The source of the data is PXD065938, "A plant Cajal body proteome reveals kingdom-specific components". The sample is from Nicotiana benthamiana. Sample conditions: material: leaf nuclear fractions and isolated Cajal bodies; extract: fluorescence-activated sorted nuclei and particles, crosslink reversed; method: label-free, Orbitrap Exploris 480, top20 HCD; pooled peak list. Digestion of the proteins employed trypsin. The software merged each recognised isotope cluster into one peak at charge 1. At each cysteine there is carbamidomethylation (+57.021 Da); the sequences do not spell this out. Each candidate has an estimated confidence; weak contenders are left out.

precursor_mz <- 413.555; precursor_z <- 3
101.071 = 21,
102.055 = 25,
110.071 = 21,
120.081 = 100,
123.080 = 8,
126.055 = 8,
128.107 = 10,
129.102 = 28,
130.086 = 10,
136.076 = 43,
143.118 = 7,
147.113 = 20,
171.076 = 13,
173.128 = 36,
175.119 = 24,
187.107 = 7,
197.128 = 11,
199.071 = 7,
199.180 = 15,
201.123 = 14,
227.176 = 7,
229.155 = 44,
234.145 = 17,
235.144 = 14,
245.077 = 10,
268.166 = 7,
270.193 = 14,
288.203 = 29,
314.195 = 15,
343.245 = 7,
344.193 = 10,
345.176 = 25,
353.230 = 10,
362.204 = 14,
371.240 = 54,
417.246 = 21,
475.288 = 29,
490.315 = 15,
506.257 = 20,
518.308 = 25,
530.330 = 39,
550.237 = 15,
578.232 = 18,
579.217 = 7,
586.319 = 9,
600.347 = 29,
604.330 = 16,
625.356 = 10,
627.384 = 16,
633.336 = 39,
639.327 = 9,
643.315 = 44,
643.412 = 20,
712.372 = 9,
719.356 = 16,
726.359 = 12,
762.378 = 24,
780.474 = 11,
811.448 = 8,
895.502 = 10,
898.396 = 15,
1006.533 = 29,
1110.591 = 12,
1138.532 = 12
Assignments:
175.119	y1
288.203	y2
417.246	y3
530.330	y4
643.412	y5
780.474	y6
895.502	y7
1110.591	y9
270.193	y2-H2O
1006.533	y8-NH3
199.071	b2-NH3
578.232	b5-H2O
579.217	b5-NH3
101.071	a1
102.055	E immonium
110.071	H immonium
Peptide matches:
* QSQDHLLELR [99%]
Molecular formula: C52H87N17O18
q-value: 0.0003
Order not shown by the fragments: S2-Q3